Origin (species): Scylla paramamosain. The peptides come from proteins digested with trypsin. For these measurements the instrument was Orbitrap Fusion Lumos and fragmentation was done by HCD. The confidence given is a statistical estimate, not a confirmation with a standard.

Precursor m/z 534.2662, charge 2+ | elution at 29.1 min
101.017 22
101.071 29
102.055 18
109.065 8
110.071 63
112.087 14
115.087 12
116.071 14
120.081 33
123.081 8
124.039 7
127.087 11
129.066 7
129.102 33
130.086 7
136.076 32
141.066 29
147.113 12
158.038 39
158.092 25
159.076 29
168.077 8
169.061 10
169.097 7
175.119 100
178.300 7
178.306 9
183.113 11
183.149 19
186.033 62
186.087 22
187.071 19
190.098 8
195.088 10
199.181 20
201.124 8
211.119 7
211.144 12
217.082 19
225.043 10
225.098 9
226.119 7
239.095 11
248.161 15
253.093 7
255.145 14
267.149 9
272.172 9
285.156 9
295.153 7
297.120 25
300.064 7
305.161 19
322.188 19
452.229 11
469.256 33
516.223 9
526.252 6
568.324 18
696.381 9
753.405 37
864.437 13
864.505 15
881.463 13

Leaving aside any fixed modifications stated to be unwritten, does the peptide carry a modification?
None to report.

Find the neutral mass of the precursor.
M = (m/z − 1.00728) × 2 = 1066.518 Da.

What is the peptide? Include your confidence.
1. GEQGQVFFR | confident

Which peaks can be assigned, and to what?
175.119,y1
753.405,y6
120.081,imm(F)
469.256,y3
101.071,imm(Q)
159.076,a2
158.092,y1-NH3
297.120,b3-H2O
187.071,b2
322.188,y2
305.161,y2-NH3
102.055,imm(E)
568.324,y4
112.087,imm(R-NH3)
881.463,y7
864.437,y7-NH3
452.229,y3-NH3
169.061,b2-H2O
285.156,internal-GQV
696.381,y5

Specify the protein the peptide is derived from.
Fascin-like domain-containing protein (O3P69_000769, A0AAW0USL0), residues 558 to 566.

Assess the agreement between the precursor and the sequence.
We calculate m/z 534.2671, so the error is -1.6 ppm.

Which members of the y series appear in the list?
y1, y2, y3, y4, y5, y6 and y7.

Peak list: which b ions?
b2.